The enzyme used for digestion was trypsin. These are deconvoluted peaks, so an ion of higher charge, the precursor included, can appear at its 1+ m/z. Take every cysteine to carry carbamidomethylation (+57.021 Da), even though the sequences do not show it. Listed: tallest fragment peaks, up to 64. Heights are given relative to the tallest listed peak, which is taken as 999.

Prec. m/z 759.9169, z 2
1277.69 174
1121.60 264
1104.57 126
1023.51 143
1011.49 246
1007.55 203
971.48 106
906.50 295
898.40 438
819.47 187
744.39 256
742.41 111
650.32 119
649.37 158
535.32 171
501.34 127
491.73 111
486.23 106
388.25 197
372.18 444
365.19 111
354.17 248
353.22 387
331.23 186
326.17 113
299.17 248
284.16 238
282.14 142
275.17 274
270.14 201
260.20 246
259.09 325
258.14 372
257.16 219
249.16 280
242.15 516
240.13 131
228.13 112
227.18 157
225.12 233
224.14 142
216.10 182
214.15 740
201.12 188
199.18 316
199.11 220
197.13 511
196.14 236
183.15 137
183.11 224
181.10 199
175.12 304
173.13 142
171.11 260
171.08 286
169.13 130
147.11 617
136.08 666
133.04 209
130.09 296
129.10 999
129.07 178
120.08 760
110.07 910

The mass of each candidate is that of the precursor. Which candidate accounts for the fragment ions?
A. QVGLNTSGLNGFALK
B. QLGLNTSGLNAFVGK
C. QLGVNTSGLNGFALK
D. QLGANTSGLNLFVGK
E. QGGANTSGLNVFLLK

QLGVNTSGLNGFALK, listed as C.

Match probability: 99%
Marked peaks: y1+ +K 147.11, y2+ +L 260.20, y3+ +A 331.23, y5+ +GF 535.32, y6+ +N 649.37, y8+ +GL 819.47, y9+ +S 906.50, y10+ +T 1007.55, y11+ +N 1121.60, y13+ +GV 1277.69, b2+ +QL 242.15, b3+ +G 299.17, y1-H2O+ 129.10, y1-NH3+ 130.09, y11-NH3+ 1104.57, b2-H2O+ 224.14, b2-NH3+ 225.12, b3-NH3+ 282.14, b11-H2O+ 1023.51, a2+ 214.15, int SGL-H2O 240.13, int SGL 258.14, imm F 120.08